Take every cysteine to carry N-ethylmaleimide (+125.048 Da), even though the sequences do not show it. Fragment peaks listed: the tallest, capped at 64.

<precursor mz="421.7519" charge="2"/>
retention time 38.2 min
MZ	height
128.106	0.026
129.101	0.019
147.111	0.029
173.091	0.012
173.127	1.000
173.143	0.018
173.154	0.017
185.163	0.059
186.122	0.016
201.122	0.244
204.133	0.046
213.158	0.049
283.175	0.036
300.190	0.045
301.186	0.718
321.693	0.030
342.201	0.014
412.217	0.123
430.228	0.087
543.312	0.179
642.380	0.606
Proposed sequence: SIVLEPGK
Probability: 95%
Alternative assignments: SLVIEPGK, probability 5%
PTMs: none
Formula: C38H67N9O12
Calculated mass: 841.4909 Da
Intensity explained: 98%
Bond coverage: 6 of 7
Peptide ends: one end was not made by the enzyme
Residues the ladder does not order: S1-I2
Assignments under the best match: 129.101 is y1-18, 147.111 is y1, 173.127 is a2, 185.163 is int. IV-28, 186.122 is y2-18, 201.122 is b2, 204.133 is y2, 213.158 is int. IV, 283.175 is y3-18, 300.190 is b3, 301.186 is y3, 321.693 is y6^2, 342.201 is int. VLE, 412.217 is y4-18, 430.228 is y4, 543.312 is y5, 642.380 is y6

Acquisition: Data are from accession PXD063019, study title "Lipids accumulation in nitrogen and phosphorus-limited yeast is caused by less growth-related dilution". The study's record names Yarrowia lipolytica and Rhodotorula toruloides. Cryomilled cells lysed in SDS, reduced, NEM-alkylated, methanol-chloroform precipitated, UPS2 spiked, LysC/trypsin digested, medium-pH reverse-phase fractionated into 24 fractions; label-free DDA on nLC-1200 with Orbitrap Fusion Lumos, 90-min gradient. Experimental condition: strain: IFO0880; material: cells; method: label-free data-dependent acquisition, Orbitrap Fusion Lumos. Protease: trypsin. Fragmentation used: HCD.